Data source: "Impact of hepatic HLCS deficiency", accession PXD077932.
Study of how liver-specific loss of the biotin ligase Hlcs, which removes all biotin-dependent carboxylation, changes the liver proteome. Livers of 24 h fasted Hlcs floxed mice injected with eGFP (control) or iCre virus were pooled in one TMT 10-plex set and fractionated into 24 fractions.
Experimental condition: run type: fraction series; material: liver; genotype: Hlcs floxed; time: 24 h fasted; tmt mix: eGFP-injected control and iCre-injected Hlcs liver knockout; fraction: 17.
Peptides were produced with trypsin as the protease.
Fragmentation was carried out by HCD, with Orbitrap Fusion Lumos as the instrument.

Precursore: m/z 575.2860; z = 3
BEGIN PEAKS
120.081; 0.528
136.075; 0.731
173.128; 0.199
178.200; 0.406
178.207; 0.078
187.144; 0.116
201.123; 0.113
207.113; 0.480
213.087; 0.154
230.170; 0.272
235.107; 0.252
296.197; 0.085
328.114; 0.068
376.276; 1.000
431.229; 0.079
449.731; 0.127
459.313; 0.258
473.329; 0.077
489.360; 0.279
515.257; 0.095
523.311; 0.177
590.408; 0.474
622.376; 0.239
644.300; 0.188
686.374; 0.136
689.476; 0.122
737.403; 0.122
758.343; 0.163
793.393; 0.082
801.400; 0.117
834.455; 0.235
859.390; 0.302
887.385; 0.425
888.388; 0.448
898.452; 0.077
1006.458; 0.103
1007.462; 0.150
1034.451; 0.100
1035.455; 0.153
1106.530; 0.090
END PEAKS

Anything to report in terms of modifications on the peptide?
Yes. The peptide carries the following: oxidation on M11 and a TMT 6/10/11-plex tag on K12.

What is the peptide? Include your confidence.
  AYLTVYDPDYM(ox)K(tmt), secure

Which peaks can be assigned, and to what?
y1 at 376.276 | y2 at 523.311 | y3 at 686.374 | y4 at 801.400 | y5 at 898.452 | y5++ at 449.731 | b2 at 235.107 | y2-CH4SO at 459.313 | y3-CH4SO at 622.376 | y4-CH4SO at 737.403 | y5-CH4SO at 834.455 | b4-H2O at 431.229 | a2 at 207.113 | int DPD at 328.114 | imm(Y) at 136.075 | tag ion at 230.170

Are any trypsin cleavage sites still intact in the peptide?
Zero missed sites.

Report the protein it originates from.
Cytochrome P450 4A10 (Cyp4a10, O88833), residues 94 to 105; number of other genes with the same peptide: 2.